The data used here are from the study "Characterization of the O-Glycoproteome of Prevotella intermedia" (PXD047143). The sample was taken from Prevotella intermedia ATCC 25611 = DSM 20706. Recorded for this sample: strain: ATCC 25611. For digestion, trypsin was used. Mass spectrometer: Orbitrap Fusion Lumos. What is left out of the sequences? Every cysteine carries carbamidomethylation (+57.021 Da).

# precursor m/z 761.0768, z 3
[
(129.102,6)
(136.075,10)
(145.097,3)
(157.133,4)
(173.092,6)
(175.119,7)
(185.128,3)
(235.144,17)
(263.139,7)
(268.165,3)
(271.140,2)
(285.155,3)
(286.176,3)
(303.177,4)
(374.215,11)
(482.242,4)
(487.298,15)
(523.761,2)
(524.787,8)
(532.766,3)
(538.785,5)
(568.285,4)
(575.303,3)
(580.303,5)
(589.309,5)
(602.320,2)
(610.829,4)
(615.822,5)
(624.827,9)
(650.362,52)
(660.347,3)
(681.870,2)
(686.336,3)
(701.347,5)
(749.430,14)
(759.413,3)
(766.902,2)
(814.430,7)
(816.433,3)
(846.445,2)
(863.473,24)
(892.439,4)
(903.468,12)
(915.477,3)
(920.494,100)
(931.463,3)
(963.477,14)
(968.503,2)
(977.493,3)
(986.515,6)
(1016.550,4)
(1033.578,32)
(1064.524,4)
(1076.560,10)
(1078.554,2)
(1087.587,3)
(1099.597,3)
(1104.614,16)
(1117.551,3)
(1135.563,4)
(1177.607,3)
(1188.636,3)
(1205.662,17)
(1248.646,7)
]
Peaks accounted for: 175.119: y1 +R, 303.177: y2 +Q, 374.215: y3 +A, 487.298: y4 +L, 650.362: y5 +Y, 749.430: y6 +V, 863.473: y7 +N, 920.494: y8 +G, 1033.578: y9 +L, 1104.614: y10 +A, 1205.662: y11 +T, 263.139: b2 +VY, 892.439: b7, 963.477: b8 +A, 482.242: b8 2+, 1076.560: b9 +I, 538.785: b9 2+, 1177.607: b10 +T, 589.309: b10 2+, 1248.646: b11 +A, 624.827: b11 2+, 766.902: b14 2+ +LGN, 816.433: b15 2+ +V, 846.445: y7-NH3, 903.468: y8-NH3, 1016.550: y9-NH3, 1087.587: y10-NH3, 1188.636: y11-NH3, 580.303: b10-H2O 2+, 615.822: b11-H2O 2+, 235.144: a2, 145.097: internal-TA-CO, 157.133: internal-AI-CO, 173.092: internal-TA, 185.128: internal-AI, 268.165: internal-AIT-H2O, 271.140: internal-GNV, 285.155: internal-LGN, 286.176: internal-AIT, 136.075: Imm-Y
Potential peptides:
  VYKKDEEAITALGNVYLAQR (prob. 99%)
Modifications: none
Molecular formula: C102H165N27O32
Calculated mass: 2280.2114 Da
Error: -1.2 ppm
Share of listed intensity explained: 84%
Cleavages seen: 14 of 19
Observed mass: 2280.209 Da